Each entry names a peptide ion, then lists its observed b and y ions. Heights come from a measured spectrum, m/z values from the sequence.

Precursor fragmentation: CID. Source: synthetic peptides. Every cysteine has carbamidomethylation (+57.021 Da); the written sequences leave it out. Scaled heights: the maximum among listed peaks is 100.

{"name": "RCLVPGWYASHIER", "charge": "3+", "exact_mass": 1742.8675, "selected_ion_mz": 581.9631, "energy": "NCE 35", "peak_mz": [159.073,175.119,209.126,265.149,277.656,304.162,317.139,321.172,342.187,356.690,417.246,430.223,435.226,438.222,516.758,529.292,531.262,552.276,554.305,559.773,595.792,608.299,626.344,641.337,664.322,683.366,712.374,714.375,720.864,785.385,794.390,869.445,875.437,1032.508,1061.516,1103.546,1118.538,1190.578,1215.591,1314.659,1327.636,1427.743], "ab": [0.1,5.1,0.2,0.6,15.0,10.0,1.8,15.1,4.5,18.6,26.9,9.1,23.4,27.8,32.7,100.0,15.8,22.0,39.6,2.9,1.7,19.4,0.7,81.8,13.3,51.1,95.3,3.9,25.8,29.9,4.2,65.2,50.0,12.3,1.8,6.2,3.6,4.9,4.3,0.1,0.1,0.1], "ann": ["b2 2+","y1","y3 2+","b4 2+","y4 2+","y2","b2","y5 2+","b6 2+","y6 2+","y3","b3","b7 2+","y7 2+","b8 2+","b4","y8 2+","b9 2+","y4","y9 2+","b10 2+","y10 2+","b5","y5","b11 2+","b6","y6","y12 2+","b12 2+","b13 2+","y13 2+","b7","y7","b8","y8","b9","y9","b10","y10","y11","b11","y12"]}

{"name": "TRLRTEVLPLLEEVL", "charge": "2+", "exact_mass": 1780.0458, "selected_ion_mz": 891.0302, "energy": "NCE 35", "peak_mz": [258.156,360.213,371.240,428.754,485.296,489.255,527.341,533.822,590.364,602.340,628.389,646.906,711.427,715.424,757.432,762.456,775.949,812.476,825.483,840.506,856.500,925.560,969.584,1024.629,1066.637,1153.672,1179.721,1254.719,1292.805,1410.820,1421.848,1523.904,1550.890], "ab": [0.4,0.3,0.6,0.8,4.6,0.3,2.1,3.5,5.8,0.7,0.7,9.2,46.6,1.2,4.5,19.2,100.0,14.9,34.6,5.3,3.5,5.1,8.7,0.6,0.6,0.3,1.1,0.2,1.1,0.7,0.8,3.1,0.2], "ann": ["b2","y3","b3","b7 2+","b8 2+","y4","b4","b9 2+","b10 2+","y5","b5","b11 2+","b12 2+","y6","b6","y13 2+","b13 2+","y7","b14 2+","y14 2+","b7","y8","b8","y9","b9","y10","b10","y11","b11","y12","b12","y13","b13"]}

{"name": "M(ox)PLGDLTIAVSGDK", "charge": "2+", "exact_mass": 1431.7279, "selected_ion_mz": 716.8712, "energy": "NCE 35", "peak_mz": [245.095,262.140,319.161,345.195,358.180,395.719,406.193,415.201,452.261,505.262,509.774,530.228,538.285,576.299,594.827,643.312,643.354,689.383,744.360,790.430,857.444,903.515,928.481,1018.542,1027.549,1075.563,1114.581,1171.603,1188.647,1285.700,1286.630], "ab": [10.0,2.2,5.2,0.2,19.5,0.2,34.4,3.4,0.8,15.8,0.1,7.3,0.3,41.1,6.4,28.8,28.8,28.7,3.3,47.1,5.5,27.3,9.3,21.4,5.9,100.0,1.7,3.9,28.3,7.1,7.0], "ann": ["b2","y2","y3","y7 2+","b3","y8 2+","y4","b4","y9 2+","y5","y10 2+","b5","y11 2+","y6","y12 2+","b6","y13 2+","y7","b7","y8","b8","y9","b9","y10","b10","y11","b11","b12","y12","y13","b13"]}

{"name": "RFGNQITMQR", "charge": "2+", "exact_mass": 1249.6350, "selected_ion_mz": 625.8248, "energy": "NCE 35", "peak_mz": [175.119,302.154,303.178,304.177,361.198,409.219,434.218,445.729,474.240,475.241,535.266,538.769,547.774,603.300,648.350,716.384,776.408,817.432,890.451,947.473,948.472,1076.531,1094.541], "ab": [3.5,2.8,6.7,6.8,11.0,11.0,11.9,2.3,6.0,14.5,26.0,5.0,9.3,100.0,16.6,60.4,17.0,59.4,6.0,41.7,71.2,80.5,68.8], "ann": ["y1","b5 2+","y2","b2","b3","b7 2+","y3","y7 2+","y8 2+","b4","y4","b9 2+","y9 2+","b5","y5","b6","y6","b7","y7","y8","b8","b9","y9"]}

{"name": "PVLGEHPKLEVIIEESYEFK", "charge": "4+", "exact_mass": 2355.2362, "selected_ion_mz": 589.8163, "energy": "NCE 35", "peak_mz": [197.128,212.116,286.833,294.181,310.213,317.171,337.163,367.234,400.564,401.685,423.224,429.745,438.259,466.206,475.954,486.287,496.277,518.968,522.748,542.959,561.982,575.310,579.290,586.287,600.343,620.996,628.824,633.336,645.347,656.885,673.319,683.018,688.361,693.345,713.427,720.712,730.388,737.384,749.887,753.735,777.948,802.362,842.469,858.483,862.461,885.985,931.404,967.517,1032.038,1044.488,1100.610,1157.573,1199.678], "ab": [2.0,0.1,0.4,18.4,0.9,0.7,2.1,1.0,3.4,2.6,12.0,2.3,39.6,31.2,89.6,1.6,2.0,96.4,53.0,3.4,100.0,4.2,5.0,0.5,21.0,1.2,1.2,4.3,7.0,74.4,38.9,2.1,27.1,2.2,56.4,4.9,0.7,17.0,0.9,4.6,21.9,41.1,5.7,0.9,0.5,1.9,44.2,1.1,7.6,12.6,0.3,0.2,0.2], "ann": ["b2","y3 2+","b8 3+","y2","b3","b6 2+","y5 2+","b4","b11 3+","y6 2+","y3","b8 2+","b12 3+","y7 2+","b13 3+","b9 2+","b5","b14 3+","y8 2+","y13 3+","b15 3+","y14 3+","y9 2+","y4","b11 2+","y15 3+","y10 2+","b6","b17 3+","b12 2+","y5","y17 3+","b18 3+","y11 2+","b13 2+","y18 3+","b7","b19 3+","y12 2+","y19 3+","b14 2+","y6","b15 2+","b8","y14 2+","b16 2+","y7","b17 2+","b18 2+","y8","b10","y9","b11"]}

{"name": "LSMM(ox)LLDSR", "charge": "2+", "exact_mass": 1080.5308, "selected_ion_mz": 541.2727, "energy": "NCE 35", "peak_mz": [175.119,201.123,262.151,302.177,332.164,375.694,377.178,441.215,479.199,484.731,490.262,592.283,603.346,705.367,750.381,820.394,881.422,907.426,968.454], "ab": [4.1,9.2,92.0,0.5,1.8,6.7,63.1,100.0,20.0,18.2,48.4,22.5,39.0,31.2,44.1,55.2,37.1,3.0,17.7], "ann": ["y1","b2","y2","y5 2+","b3","y6 2+","y3","y7 2+","b4","y8 2+","y4","b5","y5","b6","y6","b7","y7","b8","y8"]}

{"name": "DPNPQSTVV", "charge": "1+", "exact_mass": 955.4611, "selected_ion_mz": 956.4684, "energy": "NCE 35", "peak_mz": [318.202,327.130,405.234,424.183,552.241,630.346,639.273,740.321,744.389,839.389,841.441], "ab": [0.1,0.7,0.2,0.4,7.8,28.8,7.5,26.5,6.6,100.0,2.0], "ann": ["y3","b3","y4","b4","b5","y6","b6","b7","y7","b8","y8"]}

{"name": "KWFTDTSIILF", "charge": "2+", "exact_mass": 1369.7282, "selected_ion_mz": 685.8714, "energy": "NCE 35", "peak_mz": [279.170,315.182,390.190,392.254,433.706,462.250,490.248,505.338,546.790,563.298,592.370,603.332,678.325,693.418,779.372,808.445,866.404,909.493,979.488,1056.561,1092.572,1205.656,1242.641], "ab": [24.3,1.0,0.1,6.4,0.3,2.9,6.8,0.7,65.1,3.2,1.4,100.0,0.9,0.4,4.1,0.8,2.9,1.9,33.0,1.0,78.4,11.0,0.1], "ann": ["y2","b2","b6 2+","y3","b7 2+","b3","b8 2+","y4","b9 2+","b4","y5","b10 2+","b5","y6","b6","y7","b7","y8","b8","y9","b9","b10","y10"]}